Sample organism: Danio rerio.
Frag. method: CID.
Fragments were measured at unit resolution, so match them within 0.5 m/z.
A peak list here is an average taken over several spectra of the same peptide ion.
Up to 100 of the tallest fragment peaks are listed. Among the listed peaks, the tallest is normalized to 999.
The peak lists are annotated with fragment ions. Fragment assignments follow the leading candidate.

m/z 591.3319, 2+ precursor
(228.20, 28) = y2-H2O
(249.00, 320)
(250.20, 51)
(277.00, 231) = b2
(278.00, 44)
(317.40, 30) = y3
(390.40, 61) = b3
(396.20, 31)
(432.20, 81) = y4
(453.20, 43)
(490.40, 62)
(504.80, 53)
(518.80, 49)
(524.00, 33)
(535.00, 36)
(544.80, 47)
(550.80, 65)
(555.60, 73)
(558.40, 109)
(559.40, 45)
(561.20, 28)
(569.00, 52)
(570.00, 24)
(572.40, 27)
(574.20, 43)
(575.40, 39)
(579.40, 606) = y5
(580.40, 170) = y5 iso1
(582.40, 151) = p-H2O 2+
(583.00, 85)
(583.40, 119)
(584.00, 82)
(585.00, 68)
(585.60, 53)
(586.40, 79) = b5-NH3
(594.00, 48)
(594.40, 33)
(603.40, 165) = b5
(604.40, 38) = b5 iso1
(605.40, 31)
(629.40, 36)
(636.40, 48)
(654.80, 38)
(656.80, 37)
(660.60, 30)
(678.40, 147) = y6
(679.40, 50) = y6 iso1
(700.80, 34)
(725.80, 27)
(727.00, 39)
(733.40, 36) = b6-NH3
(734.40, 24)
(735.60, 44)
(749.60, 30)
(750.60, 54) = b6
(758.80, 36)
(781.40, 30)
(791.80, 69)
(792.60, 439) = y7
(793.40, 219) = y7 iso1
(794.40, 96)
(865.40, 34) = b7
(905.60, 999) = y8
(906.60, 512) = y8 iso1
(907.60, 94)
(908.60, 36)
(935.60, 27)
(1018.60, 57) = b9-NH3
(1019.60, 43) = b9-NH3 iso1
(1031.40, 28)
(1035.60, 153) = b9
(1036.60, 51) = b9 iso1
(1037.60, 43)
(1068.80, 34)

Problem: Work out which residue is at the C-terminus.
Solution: Lysine, K.

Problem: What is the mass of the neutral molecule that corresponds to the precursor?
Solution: 1180.649 Da, from (m/z − 1.00728) × 2.

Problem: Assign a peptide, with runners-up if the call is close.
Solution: LYLNVFDAVK (near certain)

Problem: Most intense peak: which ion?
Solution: The signal at m/z 905.60 is annotated y8: the last 8 residues (LNVFDAVK), charge 1+.

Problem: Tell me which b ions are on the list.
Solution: b2, b3, b5, b6, b7 and b9.

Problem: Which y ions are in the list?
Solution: y3, y4, y5, y6, y7 and y8.